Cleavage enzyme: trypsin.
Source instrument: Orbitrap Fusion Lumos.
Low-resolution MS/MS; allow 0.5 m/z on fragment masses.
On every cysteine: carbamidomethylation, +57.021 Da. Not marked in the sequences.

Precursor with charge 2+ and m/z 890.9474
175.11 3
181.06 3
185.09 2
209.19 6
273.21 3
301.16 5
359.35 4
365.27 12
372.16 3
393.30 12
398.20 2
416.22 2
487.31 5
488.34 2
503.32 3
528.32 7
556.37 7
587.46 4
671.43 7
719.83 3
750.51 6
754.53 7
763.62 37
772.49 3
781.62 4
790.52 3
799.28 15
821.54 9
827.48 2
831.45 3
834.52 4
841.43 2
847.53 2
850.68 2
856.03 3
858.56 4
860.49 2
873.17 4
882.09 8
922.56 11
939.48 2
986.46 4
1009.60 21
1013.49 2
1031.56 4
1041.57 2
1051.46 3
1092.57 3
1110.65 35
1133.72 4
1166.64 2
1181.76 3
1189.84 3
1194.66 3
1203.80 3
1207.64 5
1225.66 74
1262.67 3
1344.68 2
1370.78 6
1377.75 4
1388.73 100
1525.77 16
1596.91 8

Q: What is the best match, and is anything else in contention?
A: AIAHYDTSTAYVEALR (99%)

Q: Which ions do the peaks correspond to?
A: y1+ = 175.11, b2+ = 185.09, y3+ = 359.35, a4+ = 365.27, b4+ = 393.30, y4+ = 488.34, a5+ = 528.32, b5+ = 556.37, y5+ = 587.46, b6+ = 671.43, y6+ = 750.51, y13++ = 763.62, b7+ = 772.49, y14++ = 799.28, y7+ = 821.54, a8+ = 831.45, b8-H2O+ = 841.43, p-H2O++ = 882.09, y8+ = 922.56, y9+ = 1009.60, b10-H2O+ = 1013.49, b10+ = 1031.56, y10-H2O+ = 1092.57, y10+ = 1110.65, a11+ = 1166.64, b11+ = 1194.66, y11-H2O+ = 1207.64, y11+ = 1225.66, y12-H2O+ = 1370.78, y12+ = 1388.73, y13+ = 1525.77, y14+ = 1596.91

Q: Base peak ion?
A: The annotation at m/z 1388.73 is y12+, which stands for the last 12 residues (YDTSTAYVEALR), charge 1+.

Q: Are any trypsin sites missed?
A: Count: 0.

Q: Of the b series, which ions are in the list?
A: b2, b4, b5, b6, b7, b10 and b11.

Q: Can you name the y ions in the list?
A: y1, y3, y4, y5, y6, y7, y8, y9, y10, y11, y12, y13 and y14.